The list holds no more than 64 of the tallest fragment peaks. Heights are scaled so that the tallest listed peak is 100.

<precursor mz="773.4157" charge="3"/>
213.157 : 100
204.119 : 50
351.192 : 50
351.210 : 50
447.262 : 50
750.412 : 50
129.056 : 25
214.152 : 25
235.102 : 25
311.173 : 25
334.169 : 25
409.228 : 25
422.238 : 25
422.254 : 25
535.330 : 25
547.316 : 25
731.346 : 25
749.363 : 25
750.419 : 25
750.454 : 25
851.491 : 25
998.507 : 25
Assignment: VIAYLGDFIGAVTM[Oxidation]TGSAIAFGK (probable)
Modified residues: oxidation on M14; Formula: C107H168N24O31S; Error: +9.7 ppm; Backbone bonds with an ion: 6 of 22; Protein: NAD(P) transhydrogenase, mitochondrial (CHLRE_01g054500v5, A8JCP5); Protein positions: 745-767
Annotated peaks: 213.16 [b2] | 334.17 [y3-NH3] | 422.24 [y4] | 447.26 [b4] | 535.33 [y5] | 750.41 [y8] | 998.51 [y10]

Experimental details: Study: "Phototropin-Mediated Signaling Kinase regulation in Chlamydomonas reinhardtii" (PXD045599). Sample source (organism): Chlamydomonas reinhardtii. Protease for the digest: trypsin. The measurements were made on TripleTOF 5600.